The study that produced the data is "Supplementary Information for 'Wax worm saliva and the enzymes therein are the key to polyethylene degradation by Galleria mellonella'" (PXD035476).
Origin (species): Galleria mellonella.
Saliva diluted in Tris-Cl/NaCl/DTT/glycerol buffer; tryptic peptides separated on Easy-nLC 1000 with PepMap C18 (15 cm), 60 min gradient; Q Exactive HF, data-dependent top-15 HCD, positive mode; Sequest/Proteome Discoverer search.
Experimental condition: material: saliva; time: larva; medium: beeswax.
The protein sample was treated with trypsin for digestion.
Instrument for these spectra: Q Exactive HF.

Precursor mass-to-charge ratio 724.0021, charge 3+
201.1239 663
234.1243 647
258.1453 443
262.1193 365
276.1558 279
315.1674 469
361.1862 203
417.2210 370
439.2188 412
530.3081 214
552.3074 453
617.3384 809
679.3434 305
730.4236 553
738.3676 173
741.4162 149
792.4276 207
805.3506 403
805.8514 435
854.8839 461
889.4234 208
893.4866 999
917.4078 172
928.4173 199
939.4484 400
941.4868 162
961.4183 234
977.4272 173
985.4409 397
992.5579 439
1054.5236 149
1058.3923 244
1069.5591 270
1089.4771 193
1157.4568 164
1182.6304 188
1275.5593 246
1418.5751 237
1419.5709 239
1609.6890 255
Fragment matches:
201.1239: b2
258.1453: y2-H2O
276.1558: y2
315.1674: b3
361.1862: NFV internal
439.2188: y3
552.3074: y4
805.3506: y13 2+
805.8514: y13 2+ iso1
854.8839: y14 2+
928.4173: y15 2+
961.4183: y8
985.4409: y16 2+
1089.4771: y9
1275.5593: y10
1609.6890: y13
Assignment: SINFVGNYWQSNADLYEK + a sodium ion in place of a proton (+21.982 Da) (site open) - 0.90
From protein: Arylphorin (LOC113516268, Q24995)
Observed mass: 2168.984 Da